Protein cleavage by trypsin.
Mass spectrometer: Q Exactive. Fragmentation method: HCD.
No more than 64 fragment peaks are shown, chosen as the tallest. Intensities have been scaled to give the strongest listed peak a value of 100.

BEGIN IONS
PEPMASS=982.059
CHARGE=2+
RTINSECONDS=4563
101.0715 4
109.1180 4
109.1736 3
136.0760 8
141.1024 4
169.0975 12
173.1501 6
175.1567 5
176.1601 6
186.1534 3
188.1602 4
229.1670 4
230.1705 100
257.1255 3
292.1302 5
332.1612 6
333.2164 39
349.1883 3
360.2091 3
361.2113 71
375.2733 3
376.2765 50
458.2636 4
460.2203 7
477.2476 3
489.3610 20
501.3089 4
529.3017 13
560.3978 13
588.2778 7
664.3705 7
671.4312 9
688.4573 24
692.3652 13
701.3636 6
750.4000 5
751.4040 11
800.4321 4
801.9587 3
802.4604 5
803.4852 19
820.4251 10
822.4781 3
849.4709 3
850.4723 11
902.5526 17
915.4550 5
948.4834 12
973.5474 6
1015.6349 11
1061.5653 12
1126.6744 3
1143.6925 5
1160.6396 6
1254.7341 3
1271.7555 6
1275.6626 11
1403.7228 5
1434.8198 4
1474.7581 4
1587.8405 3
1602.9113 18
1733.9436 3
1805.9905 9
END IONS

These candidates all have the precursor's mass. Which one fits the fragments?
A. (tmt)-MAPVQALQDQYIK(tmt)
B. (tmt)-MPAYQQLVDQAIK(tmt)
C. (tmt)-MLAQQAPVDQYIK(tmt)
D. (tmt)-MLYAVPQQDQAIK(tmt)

B
Matched b and y fragment ions: 9 for A, 24 for B, 7 for C and 13 for D.

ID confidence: almost certain, 99%
Ion assignments: intact tag = 230.1705, b1 = 361.2113, y1 = 376.2765, a1 = 333.2164, y4 = 688.4573, y2 = 489.3610, y5 = 803.4852, y12 = 1602.9113, y6 = 902.5526, b3 = 529.3017, b4 = 692.3652, y3 = 560.3978, b7 = 1061.5653, b6 = 948.4834, int(PA) = 169.0975, b9 = 1275.6626, y7 = 1015.6349, b5 = 820.4251, y4-NH3 = 671.4312, Y immonium = 136.0760, int(PAYQ) = 460.2203, a4 = 664.3705, int(PAYQQ) = 588.2778, b8 = 1160.6396, parent-NH3^2 = 973.5474, y9 = 1271.7555, int(PAYQQL) = 701.3636, int(PAY) = 332.1612, y8 = 1143.6925, y12^2+i = 802.4604, int(YQ) = 292.1302, b10 = 1403.7228, b11 = 1474.7581, b2 = 458.2636, int(PA-CO) = 141.1024, a3 = 501.3089, Q immonium = 101.0715, y10 = 1434.8198, b12 = 1587.8405, y12^2 = 801.9587, y8-NH3 = 1126.6744, y9-NH3 = 1254.7341, int(QQ) = 257.1255